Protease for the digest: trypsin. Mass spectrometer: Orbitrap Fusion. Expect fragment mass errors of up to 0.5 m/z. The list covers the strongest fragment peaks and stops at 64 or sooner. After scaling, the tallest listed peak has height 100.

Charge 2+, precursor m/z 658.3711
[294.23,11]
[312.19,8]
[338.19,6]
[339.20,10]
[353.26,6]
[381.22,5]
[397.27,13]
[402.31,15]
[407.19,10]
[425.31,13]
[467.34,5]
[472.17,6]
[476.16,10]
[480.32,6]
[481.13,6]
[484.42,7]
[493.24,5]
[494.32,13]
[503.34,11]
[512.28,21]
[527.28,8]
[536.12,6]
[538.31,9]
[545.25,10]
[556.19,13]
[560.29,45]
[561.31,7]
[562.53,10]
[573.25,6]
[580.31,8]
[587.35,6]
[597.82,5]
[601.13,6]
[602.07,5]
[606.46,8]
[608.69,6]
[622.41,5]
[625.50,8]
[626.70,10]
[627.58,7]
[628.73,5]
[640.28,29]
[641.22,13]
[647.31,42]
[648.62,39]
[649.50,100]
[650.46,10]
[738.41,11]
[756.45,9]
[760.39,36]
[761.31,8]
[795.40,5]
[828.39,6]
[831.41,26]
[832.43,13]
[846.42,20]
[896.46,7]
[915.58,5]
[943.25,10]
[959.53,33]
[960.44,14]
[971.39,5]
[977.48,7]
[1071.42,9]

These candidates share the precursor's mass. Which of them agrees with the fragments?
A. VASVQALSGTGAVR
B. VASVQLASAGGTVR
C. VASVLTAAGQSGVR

VASVQALSGTGAVR, labeled A.

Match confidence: firm, 99%
Peaks accounted for: b4-H2O 339.20; y4 402.31; b5-H2O 467.34; y10 2+ 480.32; y5 503.34; b6-H2O 538.31; b6 556.19; y6 560.29; y6 isotope 561.31; y12 2+ 573.25; y7 647.31; prec-H2O 2+ 649.50; b8-H2O 738.41; b8 756.45; y8 760.39; y8 isotope 761.31; b9-H2O 795.40; y9 831.41; y9 isotope 832.43; b10-H2O 896.46; y10 959.53; y10 isotope 960.44; b11 971.39